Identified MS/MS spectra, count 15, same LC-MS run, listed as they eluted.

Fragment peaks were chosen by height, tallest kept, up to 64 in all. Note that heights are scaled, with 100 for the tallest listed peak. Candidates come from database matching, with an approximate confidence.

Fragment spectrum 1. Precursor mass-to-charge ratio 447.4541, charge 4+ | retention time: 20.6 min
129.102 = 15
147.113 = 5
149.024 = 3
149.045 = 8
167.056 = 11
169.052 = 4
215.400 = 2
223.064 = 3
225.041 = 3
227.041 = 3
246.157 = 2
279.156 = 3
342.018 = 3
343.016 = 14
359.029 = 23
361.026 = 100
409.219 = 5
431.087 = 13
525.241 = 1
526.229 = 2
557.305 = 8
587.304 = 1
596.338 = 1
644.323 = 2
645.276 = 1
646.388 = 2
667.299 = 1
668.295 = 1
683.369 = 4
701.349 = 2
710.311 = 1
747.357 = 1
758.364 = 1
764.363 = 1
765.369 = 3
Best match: AGGGGTGRADDGGGGGGFHAR
Estimated confidence: 0.90
Assignments:
ion	m/z
y2	246.16
y5	587.30
y6	644.32
y7	701.35
y8	758.36

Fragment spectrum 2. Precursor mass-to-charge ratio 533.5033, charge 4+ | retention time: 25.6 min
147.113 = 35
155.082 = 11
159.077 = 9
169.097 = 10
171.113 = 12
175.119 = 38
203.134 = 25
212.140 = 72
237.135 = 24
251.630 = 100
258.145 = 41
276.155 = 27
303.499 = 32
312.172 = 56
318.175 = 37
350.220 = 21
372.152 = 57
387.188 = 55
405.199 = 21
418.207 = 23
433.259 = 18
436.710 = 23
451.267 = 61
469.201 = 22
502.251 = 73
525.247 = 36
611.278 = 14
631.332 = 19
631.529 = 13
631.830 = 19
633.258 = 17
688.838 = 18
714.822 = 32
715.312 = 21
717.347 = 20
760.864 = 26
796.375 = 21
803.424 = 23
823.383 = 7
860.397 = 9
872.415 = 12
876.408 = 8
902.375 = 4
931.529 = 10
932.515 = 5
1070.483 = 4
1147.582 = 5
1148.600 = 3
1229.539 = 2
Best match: NEQPAASGNDSEKEQASLQK
Estimated confidence: 0.99
Assignments:
ion	m/z
y1	147.11
y2-17	258.15
b3	372.15
internal EKE	387.19
b4	469.20
b6	611.28
y12^2	688.84
y13^2	717.35
y14^2	760.86
y15^2	796.38
y7	803.42
y16-17^2	823.38
y8	931.53
y10	1147.58

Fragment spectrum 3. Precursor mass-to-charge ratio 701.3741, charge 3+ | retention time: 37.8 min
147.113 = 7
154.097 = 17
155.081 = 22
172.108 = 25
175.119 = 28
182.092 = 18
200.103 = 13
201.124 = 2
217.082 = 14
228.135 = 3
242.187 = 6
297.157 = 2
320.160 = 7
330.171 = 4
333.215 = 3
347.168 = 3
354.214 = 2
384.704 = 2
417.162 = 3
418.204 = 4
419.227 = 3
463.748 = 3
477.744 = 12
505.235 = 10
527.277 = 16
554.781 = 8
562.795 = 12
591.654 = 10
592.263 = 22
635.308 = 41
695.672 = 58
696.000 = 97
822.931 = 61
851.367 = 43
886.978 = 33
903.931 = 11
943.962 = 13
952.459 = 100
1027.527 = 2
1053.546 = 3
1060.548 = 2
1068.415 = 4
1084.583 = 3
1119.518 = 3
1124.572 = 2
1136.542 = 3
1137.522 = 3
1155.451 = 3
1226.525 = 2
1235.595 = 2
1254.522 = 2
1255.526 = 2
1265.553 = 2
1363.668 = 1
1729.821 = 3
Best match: TDIKVVDRDSEEAEVIRK
Estimated confidence: 0.90
Assignments:
ion	m/z
y1	147.11
b2	217.08
y15^3	591.65
y14^2	822.93
y15^2	886.98

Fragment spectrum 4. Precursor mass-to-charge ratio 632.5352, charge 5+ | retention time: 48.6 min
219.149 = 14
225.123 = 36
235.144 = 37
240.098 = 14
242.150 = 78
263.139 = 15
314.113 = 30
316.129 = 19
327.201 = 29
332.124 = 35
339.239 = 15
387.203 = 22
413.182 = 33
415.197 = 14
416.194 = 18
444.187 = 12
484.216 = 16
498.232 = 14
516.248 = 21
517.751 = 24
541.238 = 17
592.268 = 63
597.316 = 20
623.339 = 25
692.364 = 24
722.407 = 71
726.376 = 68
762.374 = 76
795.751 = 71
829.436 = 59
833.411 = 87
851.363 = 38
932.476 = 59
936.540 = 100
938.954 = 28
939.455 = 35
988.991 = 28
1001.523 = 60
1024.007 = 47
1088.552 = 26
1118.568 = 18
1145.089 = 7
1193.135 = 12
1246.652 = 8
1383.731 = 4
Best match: LQQGFVTPLKAVDNTYHKETEKENLQK
Estimated confidence: 0.90
Assignments:
ion	m/z
b2-17	225.12
b2	242.15
internal PLK	339.24
y11^2	692.36
y20^3	795.75
y21^3	829.44
y15^2	938.95
y15^2 iso1	939.46
y17^2	1024.01
y9	1118.57
y10	1246.65
y11	1383.73

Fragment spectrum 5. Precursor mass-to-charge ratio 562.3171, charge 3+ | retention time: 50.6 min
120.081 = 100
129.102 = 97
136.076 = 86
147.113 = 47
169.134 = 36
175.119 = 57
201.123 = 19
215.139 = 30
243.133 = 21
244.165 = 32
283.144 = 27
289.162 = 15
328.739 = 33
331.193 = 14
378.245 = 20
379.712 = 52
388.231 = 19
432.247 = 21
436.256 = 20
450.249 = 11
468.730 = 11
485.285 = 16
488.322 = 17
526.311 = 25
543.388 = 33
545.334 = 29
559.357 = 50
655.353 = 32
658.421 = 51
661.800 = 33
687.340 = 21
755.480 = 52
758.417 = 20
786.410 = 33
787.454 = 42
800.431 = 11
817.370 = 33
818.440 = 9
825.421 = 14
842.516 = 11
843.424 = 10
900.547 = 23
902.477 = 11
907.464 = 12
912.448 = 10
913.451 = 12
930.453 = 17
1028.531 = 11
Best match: RQGLAETSSPVAISLR
Estimated confidence: 0.99
Assignments:
ion	m/z
y1	175.12
y7^2	378.25
y4	488.32
b5	526.31
y5	559.36
b6	655.35
y6	658.42
y7	755.48
b8-18	825.42
y8	842.52
b8	843.42
a9	902.48
b9-18	912.45
b9-17	913.45
b9	930.45

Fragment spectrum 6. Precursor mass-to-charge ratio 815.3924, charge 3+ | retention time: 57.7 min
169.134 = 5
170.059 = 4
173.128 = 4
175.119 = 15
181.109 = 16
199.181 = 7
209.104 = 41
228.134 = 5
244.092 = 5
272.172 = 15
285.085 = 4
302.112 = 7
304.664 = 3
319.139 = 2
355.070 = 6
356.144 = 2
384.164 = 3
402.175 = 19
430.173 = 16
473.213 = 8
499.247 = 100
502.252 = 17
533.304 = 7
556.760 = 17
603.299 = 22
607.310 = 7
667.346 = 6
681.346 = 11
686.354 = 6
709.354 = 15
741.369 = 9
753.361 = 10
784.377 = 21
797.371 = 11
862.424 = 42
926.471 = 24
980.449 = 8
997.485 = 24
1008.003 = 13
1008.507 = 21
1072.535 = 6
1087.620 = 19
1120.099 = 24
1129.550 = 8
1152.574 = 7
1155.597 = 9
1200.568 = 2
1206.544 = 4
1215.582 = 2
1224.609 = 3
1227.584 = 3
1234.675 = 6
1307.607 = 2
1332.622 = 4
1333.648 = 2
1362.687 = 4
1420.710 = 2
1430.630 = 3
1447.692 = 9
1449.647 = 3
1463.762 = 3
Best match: WDQYKGVGVALDDPYENYRR
Estimated confidence: 0.99
Assignments:
ion	m/z
y1	175.12
internal GVA	228.13
internal DQ	244.09
b2	302.11
y4^2	304.66
a3	402.18
b3	430.17
y7^2	499.25
y8^2	556.76
y13^2	784.38
y15^2	862.42
y16^2	926.47
y7	997.49
y17^2	1008.00
y17^2 iso1	1008.51
y19^2	1129.55
b13	1447.69

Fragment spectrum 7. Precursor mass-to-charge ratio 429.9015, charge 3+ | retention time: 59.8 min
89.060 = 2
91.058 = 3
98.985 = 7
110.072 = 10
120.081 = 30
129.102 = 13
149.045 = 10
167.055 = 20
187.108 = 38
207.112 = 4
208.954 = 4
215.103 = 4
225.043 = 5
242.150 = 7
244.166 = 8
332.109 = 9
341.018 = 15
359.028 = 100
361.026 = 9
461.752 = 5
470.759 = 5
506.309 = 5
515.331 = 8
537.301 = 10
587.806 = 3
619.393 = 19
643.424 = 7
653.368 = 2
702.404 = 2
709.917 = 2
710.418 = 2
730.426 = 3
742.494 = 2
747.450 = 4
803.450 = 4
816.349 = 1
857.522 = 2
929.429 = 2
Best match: DVTDDVKNIIR
Estimated confidence: 0.99
Assignments:
ion	m/z
a2	187.11
b2	215.10
y4	515.33
y9^2	537.30
y5	643.42
y6	742.49
y7	857.52

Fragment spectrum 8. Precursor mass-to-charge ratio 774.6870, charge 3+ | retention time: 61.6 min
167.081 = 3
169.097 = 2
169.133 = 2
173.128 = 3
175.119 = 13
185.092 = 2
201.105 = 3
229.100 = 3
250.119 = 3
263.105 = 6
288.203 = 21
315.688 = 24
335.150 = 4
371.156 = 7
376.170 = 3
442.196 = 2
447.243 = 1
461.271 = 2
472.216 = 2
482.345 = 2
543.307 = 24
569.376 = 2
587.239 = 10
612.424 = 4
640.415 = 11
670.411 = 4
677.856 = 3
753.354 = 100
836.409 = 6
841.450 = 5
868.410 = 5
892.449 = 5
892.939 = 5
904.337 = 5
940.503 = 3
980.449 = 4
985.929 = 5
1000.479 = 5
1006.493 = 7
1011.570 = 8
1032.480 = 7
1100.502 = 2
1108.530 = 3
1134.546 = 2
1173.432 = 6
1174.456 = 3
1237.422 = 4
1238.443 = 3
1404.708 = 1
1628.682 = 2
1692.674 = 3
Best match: RDAEDAMDAM[Oxidation]DGAVLDGRELR
Estimated confidence: 0.85
Runners-up: something else, 0.15
Assignments:
ion	m/z
y1	175.12
y2	288.20
y5^2	315.69
b4	472.22
y10^2	543.31
b5	587.24
p-64^3	753.35
y16-64^2	836.41
y7-17	841.45
y16^2	868.41
b8	904.34
y9-17	1011.57
b16-64	1628.68
b16	1692.67
Likely co-fragmented peptide: RVIISAPSADAPMFVMGVNHEKYDNSLK, 4+, precursor 773.14. Ions: y4 461.27, b4 482.35, b5 569.38, b6 640.42

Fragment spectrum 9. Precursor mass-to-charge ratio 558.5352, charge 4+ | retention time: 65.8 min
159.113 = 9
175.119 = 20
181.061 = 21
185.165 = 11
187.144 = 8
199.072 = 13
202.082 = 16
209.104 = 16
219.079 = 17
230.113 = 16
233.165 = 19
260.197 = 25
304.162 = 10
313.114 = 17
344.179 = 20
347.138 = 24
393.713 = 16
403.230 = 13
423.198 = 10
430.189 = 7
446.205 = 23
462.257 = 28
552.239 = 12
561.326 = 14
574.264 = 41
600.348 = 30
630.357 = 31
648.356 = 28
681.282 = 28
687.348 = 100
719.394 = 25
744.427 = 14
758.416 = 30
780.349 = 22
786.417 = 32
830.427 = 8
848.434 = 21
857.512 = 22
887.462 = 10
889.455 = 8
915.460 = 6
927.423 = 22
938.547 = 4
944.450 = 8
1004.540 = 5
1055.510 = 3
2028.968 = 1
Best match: HAVDEEVFKNTLEASVSDLK
Estimated confidence: 0.99
Assignments:
ion	m/z
b2	209.10
y2	260.20
internal TLE	344.18
b4	423.20
y4	462.26
b5	552.24
y5	561.33
y6	648.36
b6	681.28
y7	719.39
b7	780.35
y8-18	830.43
y8	848.43
b8	927.42
b9	1055.51

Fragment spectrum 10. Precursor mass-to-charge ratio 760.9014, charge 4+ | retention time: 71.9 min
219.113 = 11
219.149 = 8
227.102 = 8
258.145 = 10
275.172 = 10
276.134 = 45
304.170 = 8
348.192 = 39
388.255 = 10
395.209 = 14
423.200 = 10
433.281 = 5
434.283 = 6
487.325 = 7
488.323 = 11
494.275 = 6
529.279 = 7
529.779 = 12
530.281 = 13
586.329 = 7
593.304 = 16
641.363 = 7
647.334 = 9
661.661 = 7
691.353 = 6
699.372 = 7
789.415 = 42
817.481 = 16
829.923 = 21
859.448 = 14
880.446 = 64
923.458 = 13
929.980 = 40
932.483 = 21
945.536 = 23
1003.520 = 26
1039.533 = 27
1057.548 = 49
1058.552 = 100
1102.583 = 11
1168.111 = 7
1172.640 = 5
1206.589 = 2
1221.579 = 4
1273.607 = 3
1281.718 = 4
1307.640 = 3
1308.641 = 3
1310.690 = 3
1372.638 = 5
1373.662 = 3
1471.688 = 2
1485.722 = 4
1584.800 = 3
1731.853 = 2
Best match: RTATYLPEVAKEQGWDHIQTIDSLLR
Estimated confidence: 0.90
Assignments:
ion	m/z
y4	488.32
y5-17	586.33
b5	593.30
y11-17^2	647.33
b17^3	661.66
y7	817.48
b16^2	923.46
b8	932.48
y8	945.54
b18-18^2	1039.53
b10	1102.58
y20^2	1168.11
y11	1310.69

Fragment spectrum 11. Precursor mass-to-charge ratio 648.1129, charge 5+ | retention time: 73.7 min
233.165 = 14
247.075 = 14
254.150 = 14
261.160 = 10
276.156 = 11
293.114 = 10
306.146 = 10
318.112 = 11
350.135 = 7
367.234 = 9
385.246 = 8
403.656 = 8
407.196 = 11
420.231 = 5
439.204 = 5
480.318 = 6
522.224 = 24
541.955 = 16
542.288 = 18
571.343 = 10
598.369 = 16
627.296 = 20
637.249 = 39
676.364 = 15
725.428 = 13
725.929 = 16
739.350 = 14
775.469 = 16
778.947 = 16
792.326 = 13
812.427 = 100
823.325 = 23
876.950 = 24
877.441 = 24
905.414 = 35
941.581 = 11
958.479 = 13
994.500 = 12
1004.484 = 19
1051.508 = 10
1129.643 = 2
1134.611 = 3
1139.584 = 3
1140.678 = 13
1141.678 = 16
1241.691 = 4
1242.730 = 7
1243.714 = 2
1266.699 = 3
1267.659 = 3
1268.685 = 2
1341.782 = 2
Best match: FFDHSGTLVMDAYEPEISRLHDSLATER
Estimated confidence: 0.90
Assignments:
ion	m/z
internal MDA	318.11
internal DAY	350.14
y14^3	541.96
y14^3 iso1	542.29
y6	676.36
b7	792.33
y14^2	812.43
y15^2	876.95
b8	905.41
y16^2	958.48
b9	1004.48
y18^2	1051.51

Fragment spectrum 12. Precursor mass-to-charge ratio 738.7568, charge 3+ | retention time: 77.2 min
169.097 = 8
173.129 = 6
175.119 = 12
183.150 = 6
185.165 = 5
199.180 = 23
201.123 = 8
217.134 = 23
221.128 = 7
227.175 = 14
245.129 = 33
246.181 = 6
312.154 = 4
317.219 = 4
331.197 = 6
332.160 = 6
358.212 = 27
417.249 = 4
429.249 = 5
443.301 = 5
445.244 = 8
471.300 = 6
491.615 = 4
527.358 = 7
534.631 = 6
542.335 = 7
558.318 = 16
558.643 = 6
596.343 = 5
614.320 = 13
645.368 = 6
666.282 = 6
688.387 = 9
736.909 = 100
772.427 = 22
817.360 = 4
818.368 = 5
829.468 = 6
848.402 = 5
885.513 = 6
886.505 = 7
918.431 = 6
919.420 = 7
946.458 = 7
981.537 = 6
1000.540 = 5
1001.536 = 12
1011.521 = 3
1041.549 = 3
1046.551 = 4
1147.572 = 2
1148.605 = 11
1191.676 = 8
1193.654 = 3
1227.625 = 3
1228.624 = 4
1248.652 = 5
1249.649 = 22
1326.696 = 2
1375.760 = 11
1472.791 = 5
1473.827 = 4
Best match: LSPFLIAPPSPISHTEPLAVK
Estimated confidence: 0.99
Assignments:
ion	m/z
a2	173.13
b2	201.12
y2	246.18
y3	317.22
internal SPF	332.16
internal PFL	358.21
a4	417.25
b4	445.24
internal PFLI	471.30
y5	527.36
internal PFLIA	542.34
y11^2	596.34
y13^2	688.39
y14^2	736.91
y15^2	772.43
y17^2	885.51
y9	981.54
y11	1191.68
y13	1375.76

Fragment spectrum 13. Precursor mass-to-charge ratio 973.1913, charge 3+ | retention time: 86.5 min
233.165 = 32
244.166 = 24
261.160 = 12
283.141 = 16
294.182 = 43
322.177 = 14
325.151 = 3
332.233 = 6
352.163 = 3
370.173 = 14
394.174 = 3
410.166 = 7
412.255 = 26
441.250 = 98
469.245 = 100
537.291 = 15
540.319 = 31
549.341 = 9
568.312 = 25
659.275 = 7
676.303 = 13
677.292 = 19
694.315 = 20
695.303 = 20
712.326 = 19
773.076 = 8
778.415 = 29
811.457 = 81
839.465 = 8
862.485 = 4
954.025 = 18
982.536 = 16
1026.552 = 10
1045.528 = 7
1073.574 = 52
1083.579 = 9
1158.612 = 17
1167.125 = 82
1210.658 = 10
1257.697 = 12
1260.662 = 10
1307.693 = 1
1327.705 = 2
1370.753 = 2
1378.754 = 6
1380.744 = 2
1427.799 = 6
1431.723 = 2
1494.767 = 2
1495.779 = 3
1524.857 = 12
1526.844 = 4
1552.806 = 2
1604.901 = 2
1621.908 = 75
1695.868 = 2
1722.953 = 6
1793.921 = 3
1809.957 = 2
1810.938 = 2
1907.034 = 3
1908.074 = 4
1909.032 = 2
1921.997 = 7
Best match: QPLFVPANSGPSTPPGLALPHAEVQPAPK
Estimated confidence: 0.99
Assignments:
ion	m/z
internal LF-28	233.17
y2	244.17
internal LF	261.16
internal PAN	283.14
b3-17	322.18
internal PANS	370.17
y4	412.26
b4-17	469.25
y10^2	537.29
y5	540.32
internal PPGLAL	549.34
b5-17	568.31
y16^2	811.46
y8	839.47
y19^2	954.03
y20^2	982.54
y10	1073.57
y24-17^2	1158.61
y24^2	1167.13
y12	1257.70
y14	1427.80
y15	1524.86
y16	1621.91
y17	1722.95
y19	1907.03

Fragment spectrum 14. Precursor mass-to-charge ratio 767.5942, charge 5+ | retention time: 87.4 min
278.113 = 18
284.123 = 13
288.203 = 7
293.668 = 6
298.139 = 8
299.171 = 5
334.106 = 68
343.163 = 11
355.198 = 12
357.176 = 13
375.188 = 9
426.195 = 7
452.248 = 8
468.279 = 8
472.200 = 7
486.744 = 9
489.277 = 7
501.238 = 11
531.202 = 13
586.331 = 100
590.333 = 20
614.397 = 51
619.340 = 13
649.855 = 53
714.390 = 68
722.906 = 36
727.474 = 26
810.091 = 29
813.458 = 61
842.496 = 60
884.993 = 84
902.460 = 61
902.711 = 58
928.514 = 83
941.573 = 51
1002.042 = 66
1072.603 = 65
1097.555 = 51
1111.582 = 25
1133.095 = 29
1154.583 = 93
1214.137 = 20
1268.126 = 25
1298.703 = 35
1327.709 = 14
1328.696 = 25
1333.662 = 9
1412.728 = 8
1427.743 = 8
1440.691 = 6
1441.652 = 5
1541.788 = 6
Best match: DISSSLIALADKHAREVEEEVENPEMVDLPEKLK
Estimated confidence: 0.90
Assignments:
ion	m/z
b3-18	298.14
internal VEN	343.16
internal PEK	355.20
internal ISSS	375.19
internal LPEK	468.28
b5-18	472.20
y5	614.40
y11^2	649.86
y6	727.47
y7	842.50
y8	941.57
y9	1072.60
b20^2	1097.56
y11	1298.70
y12	1412.73
y13	1541.79

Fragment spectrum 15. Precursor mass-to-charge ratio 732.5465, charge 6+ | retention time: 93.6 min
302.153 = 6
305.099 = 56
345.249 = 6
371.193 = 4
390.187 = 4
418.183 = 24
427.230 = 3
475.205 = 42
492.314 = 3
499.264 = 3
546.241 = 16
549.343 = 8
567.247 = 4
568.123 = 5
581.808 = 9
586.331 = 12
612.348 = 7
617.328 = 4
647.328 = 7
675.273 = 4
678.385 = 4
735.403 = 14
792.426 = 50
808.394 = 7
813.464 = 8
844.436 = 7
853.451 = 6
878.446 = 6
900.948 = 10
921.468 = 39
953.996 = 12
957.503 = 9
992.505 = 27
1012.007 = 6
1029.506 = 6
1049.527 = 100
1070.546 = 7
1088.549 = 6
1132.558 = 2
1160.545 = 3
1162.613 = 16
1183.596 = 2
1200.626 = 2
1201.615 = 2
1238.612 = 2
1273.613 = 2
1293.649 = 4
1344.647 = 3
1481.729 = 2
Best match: NLRDLLTDEPFSRQDIITLQDPTNLDKFNVSNFFHVK
Estimated confidence: 0.90
Assignments:
ion	m/z
b4	499.26
b5	612.35
y7	878.45
b15^2	900.95
y16^2	954.00
b16^2	957.50
b9	1070.55
b31^3	1200.63
y10	1238.61
y12	1481.73

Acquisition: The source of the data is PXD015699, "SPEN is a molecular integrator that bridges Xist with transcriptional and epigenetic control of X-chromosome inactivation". The biological material was derived from Mus musculus. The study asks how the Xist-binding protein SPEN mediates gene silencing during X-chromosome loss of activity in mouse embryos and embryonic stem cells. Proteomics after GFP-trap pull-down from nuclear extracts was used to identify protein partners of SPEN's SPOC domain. The sample: material: nuclear extract; extract: GFP-trap immunoprecipitate. The digest was prepared with trypsin. Acquired on Q Exactive HF-X with HCD.